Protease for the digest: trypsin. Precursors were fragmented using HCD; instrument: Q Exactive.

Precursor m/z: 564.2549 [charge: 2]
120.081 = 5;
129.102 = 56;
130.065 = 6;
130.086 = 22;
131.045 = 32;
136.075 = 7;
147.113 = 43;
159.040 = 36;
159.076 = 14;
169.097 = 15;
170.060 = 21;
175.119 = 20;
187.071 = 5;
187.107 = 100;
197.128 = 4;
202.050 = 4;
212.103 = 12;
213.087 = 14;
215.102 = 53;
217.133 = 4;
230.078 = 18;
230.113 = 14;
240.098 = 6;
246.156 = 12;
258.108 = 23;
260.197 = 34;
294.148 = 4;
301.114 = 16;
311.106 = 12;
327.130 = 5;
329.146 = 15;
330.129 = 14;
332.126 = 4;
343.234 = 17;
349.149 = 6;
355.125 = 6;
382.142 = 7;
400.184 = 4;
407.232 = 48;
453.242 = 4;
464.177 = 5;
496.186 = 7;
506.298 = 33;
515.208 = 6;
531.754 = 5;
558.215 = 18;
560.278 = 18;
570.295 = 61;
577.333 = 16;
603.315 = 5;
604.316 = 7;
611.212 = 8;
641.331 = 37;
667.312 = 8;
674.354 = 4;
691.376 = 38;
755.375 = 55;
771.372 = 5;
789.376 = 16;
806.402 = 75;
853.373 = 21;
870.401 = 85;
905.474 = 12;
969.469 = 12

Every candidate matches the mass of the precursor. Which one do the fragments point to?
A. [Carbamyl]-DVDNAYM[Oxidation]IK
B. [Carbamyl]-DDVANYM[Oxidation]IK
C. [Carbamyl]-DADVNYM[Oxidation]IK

A = [Carbamyl]-DVDNAYM[Oxidation]IK. Looking at matched b and y ions, we get 11 for A, 8 for B and 8 for C.

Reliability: 0.90
Interpreted peaks: 129.102: y1-H2O; 130.086: y1-NH3; 131.045: a1; 136.075: Y immonium; 147.113: y1; 159.040: b1; 187.107: VD-CO internal; 215.102: VD internal; 230.078: DN internal; 230.113: a2; 240.098: b2-H2O; 258.108: b2; 260.197: y2; 301.114: DNA internal; 311.106: YM[Oxidation] internal; 329.146: VDN internal; 343.234: y3-CH4SO; 349.149: NAY internal; 355.125: b3-H2O; 382.142: AYM[Oxidation] internal; 400.184: VDNA internal; 407.232: y3; 464.177: DNAY internal; 496.186: NAYM[Oxidation] internal; 506.298: y4-CH4SO; 558.215: b5; 570.295: y4; 577.333: y5-CH4SO; 641.331: y5; 691.376: y6-CH4SO; 755.375: y6; 806.402: y7-CH4SO; 853.373: y7-NH3; 870.401: y7; 905.474: y8-CH4SO; 969.469: y8